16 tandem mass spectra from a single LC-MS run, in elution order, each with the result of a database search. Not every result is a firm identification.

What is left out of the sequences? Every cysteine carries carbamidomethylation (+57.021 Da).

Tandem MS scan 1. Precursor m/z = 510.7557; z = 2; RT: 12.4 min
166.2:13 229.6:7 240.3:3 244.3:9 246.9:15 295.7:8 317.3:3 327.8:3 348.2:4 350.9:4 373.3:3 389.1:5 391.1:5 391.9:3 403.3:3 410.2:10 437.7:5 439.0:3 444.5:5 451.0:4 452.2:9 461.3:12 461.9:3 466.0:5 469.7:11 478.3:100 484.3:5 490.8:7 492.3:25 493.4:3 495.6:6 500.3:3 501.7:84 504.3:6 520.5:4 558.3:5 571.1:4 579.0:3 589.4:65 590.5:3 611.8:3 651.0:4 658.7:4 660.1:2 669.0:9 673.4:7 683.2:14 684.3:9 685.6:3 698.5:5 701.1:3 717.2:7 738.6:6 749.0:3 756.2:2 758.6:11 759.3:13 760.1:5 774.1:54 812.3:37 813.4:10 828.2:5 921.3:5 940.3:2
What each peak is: 501.7: precursor-H2O++; 774.1: y7; 246.9: b2; 759.3: b7-H2O; 461.3: y8++; 452.2: y8-H2O++; 244.3: y2; 673.4: y6; 921.3: y8; 558.3: y5; 348.2: b3
Top candidate: VM[+15.9949]TDNSLPK
Confidence: moderate, 75%
Other contenders: none

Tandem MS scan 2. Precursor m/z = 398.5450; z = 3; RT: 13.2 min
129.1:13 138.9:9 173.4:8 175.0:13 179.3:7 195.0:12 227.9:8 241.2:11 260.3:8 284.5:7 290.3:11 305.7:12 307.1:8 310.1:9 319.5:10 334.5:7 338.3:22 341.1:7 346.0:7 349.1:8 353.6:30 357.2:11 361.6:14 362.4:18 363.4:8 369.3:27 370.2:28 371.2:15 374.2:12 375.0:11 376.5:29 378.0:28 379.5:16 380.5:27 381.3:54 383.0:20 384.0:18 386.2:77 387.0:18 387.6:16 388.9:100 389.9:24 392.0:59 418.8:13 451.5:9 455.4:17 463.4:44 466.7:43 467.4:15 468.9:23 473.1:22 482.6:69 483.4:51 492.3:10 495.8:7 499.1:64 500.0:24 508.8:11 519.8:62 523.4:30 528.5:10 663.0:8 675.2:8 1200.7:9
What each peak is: no ion series assigned
Top candidate: no reliable match

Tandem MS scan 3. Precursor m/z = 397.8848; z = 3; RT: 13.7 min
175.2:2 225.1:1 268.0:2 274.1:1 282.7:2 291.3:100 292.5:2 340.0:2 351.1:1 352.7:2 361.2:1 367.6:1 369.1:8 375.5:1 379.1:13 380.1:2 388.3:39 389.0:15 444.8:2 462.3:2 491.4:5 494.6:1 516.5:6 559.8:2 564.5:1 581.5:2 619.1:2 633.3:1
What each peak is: no ion series assigned
Top candidate: unidentified

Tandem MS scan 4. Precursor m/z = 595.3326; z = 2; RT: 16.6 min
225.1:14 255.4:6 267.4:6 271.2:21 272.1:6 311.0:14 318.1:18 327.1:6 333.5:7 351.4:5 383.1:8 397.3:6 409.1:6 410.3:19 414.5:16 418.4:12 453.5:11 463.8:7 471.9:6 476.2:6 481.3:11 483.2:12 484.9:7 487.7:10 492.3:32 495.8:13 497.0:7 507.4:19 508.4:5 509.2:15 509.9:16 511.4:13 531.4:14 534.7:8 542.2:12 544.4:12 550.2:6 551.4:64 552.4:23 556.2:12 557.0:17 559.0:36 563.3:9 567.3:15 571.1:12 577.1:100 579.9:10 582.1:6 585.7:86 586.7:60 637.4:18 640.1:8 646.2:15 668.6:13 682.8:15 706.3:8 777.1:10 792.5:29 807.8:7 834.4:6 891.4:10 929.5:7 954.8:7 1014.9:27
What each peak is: no ion series assigned
Top candidate: unknown

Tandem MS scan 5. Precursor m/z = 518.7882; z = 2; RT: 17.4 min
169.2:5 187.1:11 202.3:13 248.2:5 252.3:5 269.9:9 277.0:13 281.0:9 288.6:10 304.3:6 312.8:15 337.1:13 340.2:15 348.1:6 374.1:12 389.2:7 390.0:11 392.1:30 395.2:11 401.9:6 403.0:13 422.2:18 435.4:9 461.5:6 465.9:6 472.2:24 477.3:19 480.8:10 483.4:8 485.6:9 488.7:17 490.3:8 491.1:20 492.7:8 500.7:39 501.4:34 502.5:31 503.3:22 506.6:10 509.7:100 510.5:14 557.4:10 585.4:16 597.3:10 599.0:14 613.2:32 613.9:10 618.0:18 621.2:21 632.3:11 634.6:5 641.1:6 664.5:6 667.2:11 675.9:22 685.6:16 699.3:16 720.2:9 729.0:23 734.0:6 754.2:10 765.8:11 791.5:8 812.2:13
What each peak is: no ion series assigned
Top candidate: unidentified

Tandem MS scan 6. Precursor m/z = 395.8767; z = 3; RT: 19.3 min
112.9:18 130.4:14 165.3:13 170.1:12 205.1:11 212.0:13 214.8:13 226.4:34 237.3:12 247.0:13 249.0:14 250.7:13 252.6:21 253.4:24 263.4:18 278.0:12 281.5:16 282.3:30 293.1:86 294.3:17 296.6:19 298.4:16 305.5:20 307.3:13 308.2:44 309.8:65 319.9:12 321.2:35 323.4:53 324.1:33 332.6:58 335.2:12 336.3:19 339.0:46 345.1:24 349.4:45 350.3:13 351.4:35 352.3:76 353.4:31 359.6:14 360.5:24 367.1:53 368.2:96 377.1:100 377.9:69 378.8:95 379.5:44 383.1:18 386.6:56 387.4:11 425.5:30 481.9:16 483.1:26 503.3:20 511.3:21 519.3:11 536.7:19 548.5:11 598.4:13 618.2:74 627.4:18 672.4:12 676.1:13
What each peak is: no ion series assigned
Top candidate: unknown

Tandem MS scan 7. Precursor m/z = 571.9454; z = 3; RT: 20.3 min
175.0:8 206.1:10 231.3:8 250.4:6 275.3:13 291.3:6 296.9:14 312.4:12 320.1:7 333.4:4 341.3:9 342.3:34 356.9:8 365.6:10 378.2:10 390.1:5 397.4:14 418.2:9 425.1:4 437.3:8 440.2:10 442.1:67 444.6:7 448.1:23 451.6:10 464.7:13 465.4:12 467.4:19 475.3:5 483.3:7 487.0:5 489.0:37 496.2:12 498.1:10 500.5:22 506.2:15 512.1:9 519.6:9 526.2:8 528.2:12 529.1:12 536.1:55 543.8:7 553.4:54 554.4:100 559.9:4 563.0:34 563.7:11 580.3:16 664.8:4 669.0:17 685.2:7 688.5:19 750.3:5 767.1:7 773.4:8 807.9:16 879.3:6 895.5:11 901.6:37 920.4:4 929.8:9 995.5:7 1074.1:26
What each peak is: no ion series assigned
Top candidate: not identified

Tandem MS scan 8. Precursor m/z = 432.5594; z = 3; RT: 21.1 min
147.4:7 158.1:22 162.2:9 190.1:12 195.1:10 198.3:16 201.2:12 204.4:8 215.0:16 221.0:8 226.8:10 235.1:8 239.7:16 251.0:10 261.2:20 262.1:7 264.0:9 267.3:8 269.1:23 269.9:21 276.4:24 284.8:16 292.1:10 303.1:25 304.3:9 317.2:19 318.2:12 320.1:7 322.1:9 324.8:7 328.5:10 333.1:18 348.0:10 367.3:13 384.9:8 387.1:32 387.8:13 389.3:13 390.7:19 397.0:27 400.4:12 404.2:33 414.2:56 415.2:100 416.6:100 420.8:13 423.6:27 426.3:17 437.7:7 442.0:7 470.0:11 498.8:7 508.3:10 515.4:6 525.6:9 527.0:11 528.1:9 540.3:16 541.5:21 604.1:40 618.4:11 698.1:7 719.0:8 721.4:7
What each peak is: no ion series assigned
Top candidate: not identified

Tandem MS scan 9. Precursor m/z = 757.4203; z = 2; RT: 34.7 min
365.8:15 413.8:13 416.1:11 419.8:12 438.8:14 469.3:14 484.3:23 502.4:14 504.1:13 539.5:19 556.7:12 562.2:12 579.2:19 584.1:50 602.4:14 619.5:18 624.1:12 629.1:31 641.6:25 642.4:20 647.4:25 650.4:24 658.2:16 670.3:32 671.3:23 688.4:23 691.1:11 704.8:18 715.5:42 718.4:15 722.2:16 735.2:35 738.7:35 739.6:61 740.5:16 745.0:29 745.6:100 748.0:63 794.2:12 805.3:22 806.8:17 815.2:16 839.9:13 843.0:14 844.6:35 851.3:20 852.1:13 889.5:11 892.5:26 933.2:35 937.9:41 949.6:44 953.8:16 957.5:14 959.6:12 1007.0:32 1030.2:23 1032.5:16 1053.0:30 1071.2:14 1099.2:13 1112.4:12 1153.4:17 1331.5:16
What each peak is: no ion series assigned
Top candidate: unidentified

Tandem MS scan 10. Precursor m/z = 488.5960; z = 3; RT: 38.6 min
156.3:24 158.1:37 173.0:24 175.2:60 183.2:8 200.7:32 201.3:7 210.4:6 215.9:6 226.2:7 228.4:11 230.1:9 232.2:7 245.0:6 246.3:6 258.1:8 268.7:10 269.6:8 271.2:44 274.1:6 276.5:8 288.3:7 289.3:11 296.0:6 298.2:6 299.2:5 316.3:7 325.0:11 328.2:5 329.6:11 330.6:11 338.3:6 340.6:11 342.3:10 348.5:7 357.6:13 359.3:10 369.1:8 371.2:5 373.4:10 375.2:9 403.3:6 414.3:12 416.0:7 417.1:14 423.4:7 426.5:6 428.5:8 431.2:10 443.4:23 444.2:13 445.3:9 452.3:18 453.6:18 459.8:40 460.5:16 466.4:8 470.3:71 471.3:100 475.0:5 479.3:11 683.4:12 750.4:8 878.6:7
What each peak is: no ion series assigned
Top candidate: not identified

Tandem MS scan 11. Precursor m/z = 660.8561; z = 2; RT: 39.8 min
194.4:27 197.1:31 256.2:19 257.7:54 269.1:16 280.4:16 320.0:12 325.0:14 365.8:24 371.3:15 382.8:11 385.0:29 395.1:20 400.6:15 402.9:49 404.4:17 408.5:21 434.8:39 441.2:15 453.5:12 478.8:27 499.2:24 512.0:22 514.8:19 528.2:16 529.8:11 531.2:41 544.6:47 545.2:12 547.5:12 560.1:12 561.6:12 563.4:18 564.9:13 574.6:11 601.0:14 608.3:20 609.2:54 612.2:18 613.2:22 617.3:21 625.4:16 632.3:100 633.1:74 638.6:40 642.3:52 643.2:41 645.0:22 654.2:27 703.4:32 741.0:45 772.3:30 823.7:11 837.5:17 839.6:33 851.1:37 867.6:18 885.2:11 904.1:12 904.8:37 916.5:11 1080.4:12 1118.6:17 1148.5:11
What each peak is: no ion series assigned
Top candidate: no reliable match

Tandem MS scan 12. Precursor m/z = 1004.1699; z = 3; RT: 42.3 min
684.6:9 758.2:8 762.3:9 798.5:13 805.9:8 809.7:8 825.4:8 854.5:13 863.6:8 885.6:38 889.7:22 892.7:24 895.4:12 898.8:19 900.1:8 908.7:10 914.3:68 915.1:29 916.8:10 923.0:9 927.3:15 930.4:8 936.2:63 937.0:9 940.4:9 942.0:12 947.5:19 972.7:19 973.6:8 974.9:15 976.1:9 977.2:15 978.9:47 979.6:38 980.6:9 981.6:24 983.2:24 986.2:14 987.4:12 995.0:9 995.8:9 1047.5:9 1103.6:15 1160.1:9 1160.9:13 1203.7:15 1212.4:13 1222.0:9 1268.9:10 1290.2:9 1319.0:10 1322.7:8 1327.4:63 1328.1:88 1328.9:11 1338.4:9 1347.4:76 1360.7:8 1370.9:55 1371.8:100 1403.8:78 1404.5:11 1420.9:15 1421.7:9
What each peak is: 1328.1: y24++; 1403.8: b26++; 1347.4: b25++; 936.2: b26+++; 1370.9: y25++; 885.6: y24+++ or b16-H2O++; 1420.9: y26++; 1103.6: b20++; 1160.1: b21++; 1222.0: y22++; 805.9: y15++
Top candidate: GLVSPDM[+15.9949]LTNDIQMKKAM[+15.9949]SIITDSAIEG
Confidence: low, 45%
Other contenders: GLVSPDM[+15.9949]LTNDIQM[+15.9949]KKAMSIITDSAIEG (very low, 30%); GLVSPDMLTNDIQM[+15.9949]KKAM[+15.9949]SIITDSAIEG (very low, 10%)

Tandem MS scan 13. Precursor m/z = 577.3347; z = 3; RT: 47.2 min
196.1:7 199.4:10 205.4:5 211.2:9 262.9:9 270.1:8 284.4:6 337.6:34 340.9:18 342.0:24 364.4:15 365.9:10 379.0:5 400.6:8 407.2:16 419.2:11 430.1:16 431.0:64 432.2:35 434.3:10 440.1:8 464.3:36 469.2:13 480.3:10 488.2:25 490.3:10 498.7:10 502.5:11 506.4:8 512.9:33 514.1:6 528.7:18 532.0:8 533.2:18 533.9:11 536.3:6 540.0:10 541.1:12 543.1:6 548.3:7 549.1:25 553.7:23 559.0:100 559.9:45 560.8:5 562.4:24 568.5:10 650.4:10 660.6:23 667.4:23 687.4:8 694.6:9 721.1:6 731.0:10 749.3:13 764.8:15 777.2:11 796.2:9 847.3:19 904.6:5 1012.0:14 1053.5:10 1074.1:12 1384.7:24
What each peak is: no ion series assigned
Top candidate: no peptide assigned

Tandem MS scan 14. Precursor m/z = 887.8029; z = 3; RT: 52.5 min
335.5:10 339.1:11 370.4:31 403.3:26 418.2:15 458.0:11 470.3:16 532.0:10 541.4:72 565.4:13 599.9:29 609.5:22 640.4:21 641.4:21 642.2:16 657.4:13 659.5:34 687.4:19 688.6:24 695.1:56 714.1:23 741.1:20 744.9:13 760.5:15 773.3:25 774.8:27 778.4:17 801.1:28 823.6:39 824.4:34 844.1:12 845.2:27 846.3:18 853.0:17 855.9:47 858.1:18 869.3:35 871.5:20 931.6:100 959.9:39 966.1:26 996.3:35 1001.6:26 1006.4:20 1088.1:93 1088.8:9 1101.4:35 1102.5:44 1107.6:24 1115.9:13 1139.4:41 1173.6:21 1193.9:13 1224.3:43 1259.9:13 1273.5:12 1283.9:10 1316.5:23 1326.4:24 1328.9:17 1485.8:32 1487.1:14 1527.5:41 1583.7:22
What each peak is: no ion series assigned
Top candidate: none found

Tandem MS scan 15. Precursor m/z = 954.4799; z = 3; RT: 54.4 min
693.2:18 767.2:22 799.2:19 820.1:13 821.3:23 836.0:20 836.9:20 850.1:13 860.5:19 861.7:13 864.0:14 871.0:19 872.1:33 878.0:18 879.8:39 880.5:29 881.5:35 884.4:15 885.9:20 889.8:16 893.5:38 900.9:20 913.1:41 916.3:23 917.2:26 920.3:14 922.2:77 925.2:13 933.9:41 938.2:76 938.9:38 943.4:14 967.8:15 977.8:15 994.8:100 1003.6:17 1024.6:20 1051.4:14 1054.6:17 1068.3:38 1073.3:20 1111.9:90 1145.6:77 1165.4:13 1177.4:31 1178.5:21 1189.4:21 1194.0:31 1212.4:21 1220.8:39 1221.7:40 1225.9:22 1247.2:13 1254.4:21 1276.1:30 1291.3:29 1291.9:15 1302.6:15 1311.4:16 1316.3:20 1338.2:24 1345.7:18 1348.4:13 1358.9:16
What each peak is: no ion series assigned
Top candidate: no confident match

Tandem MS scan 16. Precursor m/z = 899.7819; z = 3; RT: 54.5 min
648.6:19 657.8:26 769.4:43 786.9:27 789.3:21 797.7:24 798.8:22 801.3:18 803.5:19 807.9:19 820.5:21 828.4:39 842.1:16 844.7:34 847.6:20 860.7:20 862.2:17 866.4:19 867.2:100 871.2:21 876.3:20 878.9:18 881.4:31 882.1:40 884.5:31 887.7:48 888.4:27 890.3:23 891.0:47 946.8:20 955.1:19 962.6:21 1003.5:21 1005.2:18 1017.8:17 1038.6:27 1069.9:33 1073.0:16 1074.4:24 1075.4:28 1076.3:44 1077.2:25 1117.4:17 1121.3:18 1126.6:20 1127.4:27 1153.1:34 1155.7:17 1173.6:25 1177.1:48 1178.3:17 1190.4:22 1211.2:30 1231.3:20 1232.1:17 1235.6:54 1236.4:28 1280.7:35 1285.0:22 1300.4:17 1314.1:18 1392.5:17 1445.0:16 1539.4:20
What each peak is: no ion series assigned
Top candidate: no peptide assigned

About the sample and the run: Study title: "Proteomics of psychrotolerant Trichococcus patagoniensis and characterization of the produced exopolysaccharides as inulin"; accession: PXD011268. Species sampled: Trichococcus patagoniensis. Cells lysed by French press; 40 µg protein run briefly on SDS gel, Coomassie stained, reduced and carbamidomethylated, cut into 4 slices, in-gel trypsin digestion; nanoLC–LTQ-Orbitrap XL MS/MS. The sample: strain: DSM 18806T; material: cells; treatment: growth at 0 °C; extract: French press lysate, in-gel tryptic digest; fraction: gel slice b. Digestion protease: trypsin. Ion dissociation was performed by CID. The fragment scans are low resolution (about ±0.5 m/z).